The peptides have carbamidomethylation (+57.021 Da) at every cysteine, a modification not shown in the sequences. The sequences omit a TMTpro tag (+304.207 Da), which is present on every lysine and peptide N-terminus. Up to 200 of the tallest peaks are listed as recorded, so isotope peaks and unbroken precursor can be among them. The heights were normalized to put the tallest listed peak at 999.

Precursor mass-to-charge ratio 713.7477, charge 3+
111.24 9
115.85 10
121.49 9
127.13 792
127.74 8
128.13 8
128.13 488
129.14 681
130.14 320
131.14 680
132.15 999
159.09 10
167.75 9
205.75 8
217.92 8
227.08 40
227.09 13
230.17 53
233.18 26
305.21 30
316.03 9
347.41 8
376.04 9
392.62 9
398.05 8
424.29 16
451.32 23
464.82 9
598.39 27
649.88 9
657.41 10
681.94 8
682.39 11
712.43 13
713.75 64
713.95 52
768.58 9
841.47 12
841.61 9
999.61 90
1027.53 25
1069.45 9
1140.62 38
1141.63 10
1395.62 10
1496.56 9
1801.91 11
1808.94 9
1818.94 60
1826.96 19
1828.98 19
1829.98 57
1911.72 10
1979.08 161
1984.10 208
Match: FKDLGEENFK - 0.99
Modifications: only the fixed ones
Molecular formula: C80[13C]21H158N16[15N]6O27
Precursor mass error: +0.9 ppm
Intensity explained: 82%
Backbone bonds with an ion: 5 of 9
Source protein: Albumin (ALB, P02768)
Species: Homo sapiens
Observed mass: 2138.221 Da
Residues whose order the peaks leave open: F1-D3, G5-E6, E7-N8
Interpreted peaks: 127.13 [reporter ion]; 128.13 [reporter ion]; 128.13 [reporter ion]; 129.14 [reporter ion]; 130.14 [reporter ion]; 131.14 [reporter ion]; 132.15 [reporter ion]; 305.21 [intact tag]; 424.29 [a1+]; 451.32 [y1+]; 598.39 [y2+]; 649.88 [b6++]; 713.75 [precursor+++]; 841.47 [y4+]; 999.61 [b3+]; 1027.53 [y6+]; 1140.62 [y7+]

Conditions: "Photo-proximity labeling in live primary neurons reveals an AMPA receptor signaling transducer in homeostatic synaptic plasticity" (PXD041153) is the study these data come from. Sample: Rattus norvegicus. Recorded for this sample: material: primary neurons. Peptides were produced with trypsin as the protease. For these measurements the instrument was Orbitrap Exploris 480. Note that fragments of known charge are reported as if singly charged.